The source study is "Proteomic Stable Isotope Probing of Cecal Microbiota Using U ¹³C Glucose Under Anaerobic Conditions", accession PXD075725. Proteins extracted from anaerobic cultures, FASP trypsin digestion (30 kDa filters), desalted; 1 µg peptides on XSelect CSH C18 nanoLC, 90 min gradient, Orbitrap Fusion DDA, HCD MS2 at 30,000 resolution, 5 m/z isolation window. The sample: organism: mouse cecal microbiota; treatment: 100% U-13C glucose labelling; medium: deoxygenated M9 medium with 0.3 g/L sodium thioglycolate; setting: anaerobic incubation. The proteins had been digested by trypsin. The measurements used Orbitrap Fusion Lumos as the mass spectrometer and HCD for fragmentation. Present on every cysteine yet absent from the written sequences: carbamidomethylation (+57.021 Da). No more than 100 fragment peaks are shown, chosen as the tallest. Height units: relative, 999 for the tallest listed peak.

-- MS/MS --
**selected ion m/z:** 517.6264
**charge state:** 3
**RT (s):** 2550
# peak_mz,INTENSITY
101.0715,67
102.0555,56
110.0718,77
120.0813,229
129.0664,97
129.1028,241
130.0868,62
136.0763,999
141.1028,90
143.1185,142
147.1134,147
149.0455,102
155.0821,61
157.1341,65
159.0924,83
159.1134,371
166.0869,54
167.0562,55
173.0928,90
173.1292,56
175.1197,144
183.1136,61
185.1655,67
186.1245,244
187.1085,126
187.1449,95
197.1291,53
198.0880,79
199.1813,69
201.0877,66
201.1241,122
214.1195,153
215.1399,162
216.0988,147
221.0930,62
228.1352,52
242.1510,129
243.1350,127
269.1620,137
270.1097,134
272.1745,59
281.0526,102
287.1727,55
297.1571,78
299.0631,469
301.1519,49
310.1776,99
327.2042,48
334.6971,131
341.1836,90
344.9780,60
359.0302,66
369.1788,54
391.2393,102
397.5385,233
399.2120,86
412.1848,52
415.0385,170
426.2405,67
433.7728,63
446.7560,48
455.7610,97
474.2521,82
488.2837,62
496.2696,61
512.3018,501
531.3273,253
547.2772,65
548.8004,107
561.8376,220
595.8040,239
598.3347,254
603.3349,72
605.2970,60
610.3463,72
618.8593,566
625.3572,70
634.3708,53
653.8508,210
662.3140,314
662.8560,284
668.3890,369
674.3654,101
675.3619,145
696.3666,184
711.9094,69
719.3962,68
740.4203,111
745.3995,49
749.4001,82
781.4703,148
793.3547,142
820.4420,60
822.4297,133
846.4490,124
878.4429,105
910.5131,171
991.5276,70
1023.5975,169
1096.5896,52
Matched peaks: 175.12 y1 +R | 531.33 y5 | 668.39 y6 +H | 334.70 y6 2+ | 781.47 y7 +L | 391.24 y7 2+ | 910.51 y8 +E | 455.76 y8 2+ | 1023.60 y9 +L | 512.30 y9 2+ | 561.84 y10 2+ +V | 618.86 y11 2+ +N | 711.91 y13 2+ +SV | 740.42 y14 2+ +G | 129.07 b2 +AG | 216.10 b3 +S | 446.76 y8-H2O 2+ | 610.35 y11-NH3 2+ | 198.09 b3-H2O | 297.16 b4-H2O | 412.18 b5-NH3 | 101.07 a2 | 301.15 internal-SVN | 327.20 internal-NVL | 102.06 imm(E) | 110.07 imm(H)
Top hit: AGSVNVLELHGSVLR (0.99)
Modified residues: none | Formula: C67H115N21O21 | Calculated monoisotopic mass: 1549.8576 Da | Matched intensity: 29% | Order not shown by the fragments: G11-L14